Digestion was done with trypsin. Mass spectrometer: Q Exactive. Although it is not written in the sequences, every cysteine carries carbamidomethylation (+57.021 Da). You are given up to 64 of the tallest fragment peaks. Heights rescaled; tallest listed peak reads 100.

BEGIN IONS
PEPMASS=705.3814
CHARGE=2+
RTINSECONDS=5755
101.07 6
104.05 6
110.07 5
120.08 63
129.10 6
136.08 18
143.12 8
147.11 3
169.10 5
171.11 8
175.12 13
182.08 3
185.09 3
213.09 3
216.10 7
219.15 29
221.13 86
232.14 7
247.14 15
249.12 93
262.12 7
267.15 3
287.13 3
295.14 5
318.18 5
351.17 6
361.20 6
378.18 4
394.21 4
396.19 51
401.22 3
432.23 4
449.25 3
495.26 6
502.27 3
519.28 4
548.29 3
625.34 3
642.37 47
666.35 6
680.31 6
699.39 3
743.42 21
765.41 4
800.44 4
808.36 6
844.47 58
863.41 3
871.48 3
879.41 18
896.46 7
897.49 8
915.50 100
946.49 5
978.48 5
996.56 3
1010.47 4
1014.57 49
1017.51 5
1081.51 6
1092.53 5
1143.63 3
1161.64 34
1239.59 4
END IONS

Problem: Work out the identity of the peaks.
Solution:
  175.12 y1
  361.20 y2
  642.37 y5
  743.42 y6
  844.47 y7
  915.50 y8
  1014.57 y9
  1161.64 y10
  249.12 b2
  396.19 b3
  495.26 b4
  625.34 y5-NH3
  897.49 y8-H2O
  449.25 y8-H2O++
  996.56 y9-H2O
  1143.63 y10-H2O
  378.18 b3-H2O
  548.29 b5-H2O
  221.13 a2
  143.12 int. VA-CO
  169.10 int. PA
  171.11 int. VA
  219.15 int. FV-CO
  247.14 int. FV
  267.15 int. FF-CO
  295.14 int. FF
  318.18 int. FVA
  394.21 int. FFV
  120.08 imm F

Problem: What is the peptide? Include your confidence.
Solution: TFFVATTPALWR [99%]

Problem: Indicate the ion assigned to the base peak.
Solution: The ion at m/z 915.50 is y8, corresponding to the last 8 residues (ATTPALWR), charge 1+.

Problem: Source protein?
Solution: Copper oxidase (EHO51_20020, A0A3G8MDN6, Methylocystis rosea), residues 172 to 183.